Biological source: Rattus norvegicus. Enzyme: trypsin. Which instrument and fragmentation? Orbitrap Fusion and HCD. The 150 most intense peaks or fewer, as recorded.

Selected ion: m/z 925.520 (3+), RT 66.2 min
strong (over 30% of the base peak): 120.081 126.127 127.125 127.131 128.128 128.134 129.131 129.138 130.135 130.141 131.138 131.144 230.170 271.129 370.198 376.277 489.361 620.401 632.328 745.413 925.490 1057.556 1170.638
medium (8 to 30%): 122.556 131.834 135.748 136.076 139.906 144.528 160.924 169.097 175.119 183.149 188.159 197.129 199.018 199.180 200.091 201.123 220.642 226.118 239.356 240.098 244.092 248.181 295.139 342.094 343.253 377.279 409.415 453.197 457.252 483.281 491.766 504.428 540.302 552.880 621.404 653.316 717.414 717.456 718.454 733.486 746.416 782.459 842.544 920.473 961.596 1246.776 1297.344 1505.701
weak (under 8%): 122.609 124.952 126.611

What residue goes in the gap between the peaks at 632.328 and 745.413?
A gap of 113.085 fits leucine or isoleucine (L/I), residue mass 113.084.

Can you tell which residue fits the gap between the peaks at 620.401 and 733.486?
Gap 113.085: leucine or isoleucine (L/I), residue mass 113.084.

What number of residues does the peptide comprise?
It contains 21 residues.

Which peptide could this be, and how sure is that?
(tmt)-IEC(cam)LPASGLLSSLDQDLLMLK(tmt), confident

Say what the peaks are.
745.41 -> b4 | 376.28 -> y1 | 230.17 -> cleaved tag | 1057.56 -> b8 | 130.14 -> reporter | 489.36 -> y2 | 131.14 -> reporter | 129.14 -> reporter | 129.13 -> reporter | 130.14 -> reporter | 620.40 -> y3 | 128.13 -> reporter | 127.13 -> reporter | 131.14 -> reporter | 632.33 -> b3 | 128.13 -> reporter | 127.13 -> reporter | 126.13 -> reporter | 1170.64 -> b9 | 746.42 -> b4 isotope | 733.49 -> y4 | 343.25 -> b1 | 717.41 -> a4 | 377.28 -> y1 isotope | 621.40 -> y3 isotope | 961.60 -> y6

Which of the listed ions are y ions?
y1, y2, y3, y4 and y6.